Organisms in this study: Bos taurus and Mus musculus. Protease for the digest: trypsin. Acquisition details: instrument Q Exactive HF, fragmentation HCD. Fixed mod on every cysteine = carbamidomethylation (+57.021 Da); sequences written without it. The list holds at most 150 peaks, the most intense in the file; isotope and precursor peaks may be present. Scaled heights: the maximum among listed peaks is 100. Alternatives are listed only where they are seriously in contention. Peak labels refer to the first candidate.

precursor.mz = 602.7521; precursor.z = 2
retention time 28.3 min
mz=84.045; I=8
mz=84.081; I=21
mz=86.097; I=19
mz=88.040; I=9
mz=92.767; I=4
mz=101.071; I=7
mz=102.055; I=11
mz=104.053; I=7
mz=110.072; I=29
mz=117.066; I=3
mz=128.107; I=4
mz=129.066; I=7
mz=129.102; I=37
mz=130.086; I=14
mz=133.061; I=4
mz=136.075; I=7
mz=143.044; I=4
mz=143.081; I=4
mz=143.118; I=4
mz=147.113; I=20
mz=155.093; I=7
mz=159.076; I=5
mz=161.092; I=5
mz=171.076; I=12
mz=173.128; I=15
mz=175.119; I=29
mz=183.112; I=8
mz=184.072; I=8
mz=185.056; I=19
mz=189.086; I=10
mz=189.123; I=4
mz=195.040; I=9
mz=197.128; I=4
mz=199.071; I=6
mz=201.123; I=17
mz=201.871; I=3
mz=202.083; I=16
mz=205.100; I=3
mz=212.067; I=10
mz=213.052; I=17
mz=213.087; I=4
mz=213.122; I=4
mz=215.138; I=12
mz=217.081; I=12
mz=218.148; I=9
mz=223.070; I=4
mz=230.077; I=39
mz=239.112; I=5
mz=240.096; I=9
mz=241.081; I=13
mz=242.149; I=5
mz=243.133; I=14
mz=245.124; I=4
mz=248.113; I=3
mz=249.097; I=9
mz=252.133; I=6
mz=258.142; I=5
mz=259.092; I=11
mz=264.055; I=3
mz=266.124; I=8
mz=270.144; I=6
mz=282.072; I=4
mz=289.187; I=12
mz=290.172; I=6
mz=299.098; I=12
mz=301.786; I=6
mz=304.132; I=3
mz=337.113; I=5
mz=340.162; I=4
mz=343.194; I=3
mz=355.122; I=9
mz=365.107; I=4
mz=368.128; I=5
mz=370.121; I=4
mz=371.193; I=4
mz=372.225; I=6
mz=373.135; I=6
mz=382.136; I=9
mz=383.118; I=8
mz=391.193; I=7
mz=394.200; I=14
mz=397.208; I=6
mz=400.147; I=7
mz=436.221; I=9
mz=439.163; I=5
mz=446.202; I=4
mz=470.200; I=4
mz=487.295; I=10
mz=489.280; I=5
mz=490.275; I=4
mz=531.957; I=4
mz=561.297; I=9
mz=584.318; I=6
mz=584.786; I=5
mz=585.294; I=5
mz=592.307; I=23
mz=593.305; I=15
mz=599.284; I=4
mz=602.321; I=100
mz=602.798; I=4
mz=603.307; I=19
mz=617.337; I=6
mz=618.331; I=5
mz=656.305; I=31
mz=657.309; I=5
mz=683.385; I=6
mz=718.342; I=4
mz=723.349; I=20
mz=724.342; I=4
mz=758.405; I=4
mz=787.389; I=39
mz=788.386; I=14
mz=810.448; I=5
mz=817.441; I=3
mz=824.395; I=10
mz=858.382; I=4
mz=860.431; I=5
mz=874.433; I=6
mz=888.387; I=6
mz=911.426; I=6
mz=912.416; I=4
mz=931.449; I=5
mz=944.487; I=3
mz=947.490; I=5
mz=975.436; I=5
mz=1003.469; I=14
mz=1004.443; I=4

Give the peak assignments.
147.113 y1 +K | 218.148 y2 +A | 289.187 y3 +A | 436.221 y4 +M(ox) | 599.284 y5 +Y | 656.305 y6 +G | 888.387 y8 +TM | 975.436 y9 +S | 230.077 b2 +DN | 129.102 y1-H2O | 130.086 y1-NH3 | 201.123 y2-NH3 | 372.225 y4-CH4SO | 592.307 y6-CH4SO | 723.349 y7-CH4SO | 824.395 y8-CH4SO | 911.426 y9-CH4SO | 212.067 b2-H2O | 213.052 b2-NH3 | 299.098 b3-H2O | 400.147 b4-H2O | 88.040 a1 | 202.083 a2 | 368.128 internal GYM(ox) | 439.163 internal GYM(ox)A | 84.081 imm(K-NH3) | 104.053 imm(M) | 136.075 imm(Y) | 593.305 y6-CH4SO+i | 657.309 y6+i

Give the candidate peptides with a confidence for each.
DNSTMGYM(ox)AAK
Assignment confidence: confident, 99%

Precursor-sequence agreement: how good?
Against the calculated m/z of 602.7523, the error is -0.3 ppm.